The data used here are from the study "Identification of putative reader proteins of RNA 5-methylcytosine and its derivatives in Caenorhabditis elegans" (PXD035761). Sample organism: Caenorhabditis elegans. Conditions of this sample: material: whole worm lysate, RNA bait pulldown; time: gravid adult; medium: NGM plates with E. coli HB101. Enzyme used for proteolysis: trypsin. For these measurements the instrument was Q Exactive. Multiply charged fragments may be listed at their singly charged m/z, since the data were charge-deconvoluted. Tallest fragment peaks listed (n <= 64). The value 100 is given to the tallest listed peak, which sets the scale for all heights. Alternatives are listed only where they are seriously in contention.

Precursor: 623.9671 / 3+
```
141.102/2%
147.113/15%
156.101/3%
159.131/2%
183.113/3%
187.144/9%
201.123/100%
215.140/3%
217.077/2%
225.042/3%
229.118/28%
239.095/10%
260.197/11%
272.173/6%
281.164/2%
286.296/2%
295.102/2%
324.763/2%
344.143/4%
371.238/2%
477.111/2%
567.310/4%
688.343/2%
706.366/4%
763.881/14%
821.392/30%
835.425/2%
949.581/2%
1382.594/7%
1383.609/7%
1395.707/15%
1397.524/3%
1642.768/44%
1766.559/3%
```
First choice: DLDMFDRSAIETSEIK
Confidence: 0.90
Formula: C79H128N20O30S | Share of listed intensity explained: 65% | Bond coverage: 7 of 15 | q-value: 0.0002 | Order taken from the database: D1-L2, F5-D6, R7-I10, E11-E14
Interpreted peaks: a2 = 201.123, y14^2 = 821.392, b2 = 229.118, y1 = 147.113, y12 = 1395.707, y13^2 = 763.881, y2 = 260.197, y10^2 = 567.310, b3 = 344.143, y6 = 706.366, y6-18 = 688.343